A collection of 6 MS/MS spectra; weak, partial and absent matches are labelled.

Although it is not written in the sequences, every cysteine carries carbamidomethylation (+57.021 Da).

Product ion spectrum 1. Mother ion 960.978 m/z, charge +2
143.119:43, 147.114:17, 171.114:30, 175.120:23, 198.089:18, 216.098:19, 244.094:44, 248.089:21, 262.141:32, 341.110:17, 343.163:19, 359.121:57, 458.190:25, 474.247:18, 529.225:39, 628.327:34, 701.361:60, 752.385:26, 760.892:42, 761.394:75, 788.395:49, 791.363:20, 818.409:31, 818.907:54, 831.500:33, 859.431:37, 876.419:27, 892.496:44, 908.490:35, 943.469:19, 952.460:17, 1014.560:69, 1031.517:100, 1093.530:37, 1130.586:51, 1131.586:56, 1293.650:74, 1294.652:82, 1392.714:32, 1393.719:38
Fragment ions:
mz,ion
1031.517,y10
1294.652,y12 iso1
761.394,y14++ iso1
1293.650,y12
701.361,y6
359.121,internal DN(deam)Q
1131.586,y11 iso1
818.907,y15++ iso1
1130.586,y11
788.395,y7
244.094,internal N(deam)Q
143.119,a2
760.892,y14++
529.225,b5
1393.719,y13 iso1
859.431,y8
1392.714,y13
262.141,y2
818.409,y15++
171.114,b2
752.385,y14-NH3++
458.190,internal VDN(deam)Q
791.363,b7
343.163,internal N(deam)QV
216.098,internal N(deam)Q-CO
147.114,y1
952.460,precursor-NH3++
Leading candidate: AVDN(deam)QVYVATASPARDDK (highly likely, 90%); alternatively AVDNQ(deam)VYVATASPARDDK (less likely, 10%)
Same sequence; the site is what is uncertain.
Matched intensity: 75%
From protein: Omega-amidase NIT2 (NIT2, Q9NQR4)
Protein's organism: Homo sapiens

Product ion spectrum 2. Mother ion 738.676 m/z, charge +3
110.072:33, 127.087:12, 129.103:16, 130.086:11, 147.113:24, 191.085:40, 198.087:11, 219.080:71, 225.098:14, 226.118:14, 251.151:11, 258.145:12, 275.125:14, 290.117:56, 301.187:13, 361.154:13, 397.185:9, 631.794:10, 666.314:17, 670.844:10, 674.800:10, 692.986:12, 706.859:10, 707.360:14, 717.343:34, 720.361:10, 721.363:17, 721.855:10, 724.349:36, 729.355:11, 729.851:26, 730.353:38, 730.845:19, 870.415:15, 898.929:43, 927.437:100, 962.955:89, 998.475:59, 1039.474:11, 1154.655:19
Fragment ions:
mz,ion
927.437,y21++
962.955,y22++
219.080,b2
998.475,y23++
290.117,b3
898.929,y20++
191.085,a2
717.343,precursor-CH4SO+++
147.113,y1
129.103,y1-H2O
870.415,y19++
226.118,b3-CH4SO
361.154,b4
130.086,y1-NH3
Leading candidate: M(ox)AAAGGGGGGGRYYGGGSEGGRAPK (highly likely, 90%)
Matched intensity: 59%
From protein: Heterogeneous nuclear ribonucleoprotein L (HNRNPL, P14866)
Protein's organism: Homo sapiens

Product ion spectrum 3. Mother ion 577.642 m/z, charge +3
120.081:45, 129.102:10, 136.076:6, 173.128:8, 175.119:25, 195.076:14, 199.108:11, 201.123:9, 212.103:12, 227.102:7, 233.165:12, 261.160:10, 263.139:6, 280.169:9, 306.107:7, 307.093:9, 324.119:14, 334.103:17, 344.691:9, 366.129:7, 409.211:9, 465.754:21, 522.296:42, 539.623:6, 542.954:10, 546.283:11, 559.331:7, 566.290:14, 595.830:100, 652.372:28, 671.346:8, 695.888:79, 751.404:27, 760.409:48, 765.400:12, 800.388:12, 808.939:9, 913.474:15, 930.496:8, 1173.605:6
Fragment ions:
mz,ion
595.830,y9++
695.888,y11++
760.409,y12++
120.081,Imm-F
522.296,y8++
652.372,y10++
751.404,y12-H2O++
175.119,y1
465.754,y7++
913.474,y7-NH3
324.119,b3-NH3
195.076,b2-NH3
800.388,y6-NH3
233.165,internal LF-CO
212.103,b2
199.108,internal PE-CO
261.160,internal LF
808.939,y13++
280.169,y4++
201.123,internal SL
344.691,y5++
409.211,y6++
173.128,internal SL-CO
930.496,y7
671.346,y5-NH3
227.102,internal PE
559.331,y4
539.623,y13+++
Leading candidate: NPESLFLLEEVRER (almost certain, 99%)
Matched intensity: 84%
From protein: Unconventional myosin-If (MYO1F, O00160)
Protein's organism: Homo sapiens

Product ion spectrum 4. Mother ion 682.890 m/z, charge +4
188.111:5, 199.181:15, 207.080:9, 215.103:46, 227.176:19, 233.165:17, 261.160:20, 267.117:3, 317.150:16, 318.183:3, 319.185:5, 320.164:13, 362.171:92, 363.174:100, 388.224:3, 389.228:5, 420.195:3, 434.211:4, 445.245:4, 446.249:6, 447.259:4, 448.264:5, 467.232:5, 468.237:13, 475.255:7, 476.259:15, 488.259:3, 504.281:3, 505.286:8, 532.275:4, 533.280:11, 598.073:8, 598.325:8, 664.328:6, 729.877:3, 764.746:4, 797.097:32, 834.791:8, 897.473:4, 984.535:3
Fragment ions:
mz,ion
797.097,y23+++
227.176,b2
199.181,a2
834.791,y24+++
598.325,y23++++ iso1
598.073,y23++++
764.746,y22+++
897.473,y17++
984.535,y9
Leading candidate: LLLPGELAKHAVSEGTKAVTKYTSSK (about even, 60%)

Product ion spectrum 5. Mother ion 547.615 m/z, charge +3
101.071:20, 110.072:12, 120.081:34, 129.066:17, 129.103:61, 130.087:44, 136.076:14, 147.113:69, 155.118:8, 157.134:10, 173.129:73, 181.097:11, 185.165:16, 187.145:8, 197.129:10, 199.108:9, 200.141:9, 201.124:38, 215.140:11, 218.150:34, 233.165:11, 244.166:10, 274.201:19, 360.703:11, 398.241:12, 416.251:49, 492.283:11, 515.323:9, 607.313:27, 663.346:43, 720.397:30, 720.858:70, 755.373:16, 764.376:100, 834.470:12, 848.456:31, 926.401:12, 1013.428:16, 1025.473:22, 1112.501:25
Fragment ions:
mz,ion
764.376,y14++
173.129,a2
720.858,y13++
147.113,y1
129.103,y1-H2O
416.251,y4
130.087,y1-NH3
663.346,y12++
201.124,b2
120.081,Imm-F
218.150,y2
755.373,y14-H2O++
136.076,Imm-Y
398.241,y4-H2O
181.097,internal PT-H2O
197.129,internal VP
200.141,y2-H2O
199.108,internal PT
515.323,y5
Leading candidate: LSDGSAYRFEVPTAK (almost certain, 99%)
Matched intensity: 68%
From protein: COMM domain-containing protein 5 (COMMD5, Q9GZQ3)
Protein's organism: Homo sapiens

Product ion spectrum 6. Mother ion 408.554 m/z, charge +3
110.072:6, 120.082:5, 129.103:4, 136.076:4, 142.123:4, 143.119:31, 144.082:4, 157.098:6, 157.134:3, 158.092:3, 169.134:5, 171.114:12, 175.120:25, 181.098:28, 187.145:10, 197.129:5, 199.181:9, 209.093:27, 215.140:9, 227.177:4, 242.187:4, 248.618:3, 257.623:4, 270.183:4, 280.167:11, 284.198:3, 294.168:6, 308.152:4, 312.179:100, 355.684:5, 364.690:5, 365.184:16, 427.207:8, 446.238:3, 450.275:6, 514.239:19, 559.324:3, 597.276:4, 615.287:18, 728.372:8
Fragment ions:
mz,ion
312.179,y2
143.119,internal GI-CO
209.093,b2-H2O
175.120,y1
514.239,y4
615.287,y5
365.184,b4-H2O
171.114,internal GI
187.145,internal LT-CO
199.181,internal IL-CO
215.140,internal LT
728.372,y6
427.207,y3
110.072,Imm-H
157.098,internal VG
294.168,y2-H2O
169.134,internal PV-CO
355.684,y6-H2O++
197.129,internal PV
364.690,y6++
270.183,internal VGI
257.623,y4++
227.177,internal IL
597.276,y5-H2O
129.103,internal VG-CO
284.198,internal GIL
248.618,y4-H2O++
158.092,y1-NH3
Leading candidate: EPVGILTSN(deam)HR (almost certain, 99%)
Matched intensity: 82%
From protein: Carnitine O-acetyltransferase (CRAT, P43155)
Protein's organism: Homo sapiens

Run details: Source species: Homo sapiens. The proteins were cleaved with trypsin. The spectra were recorded with HCD fragmentation.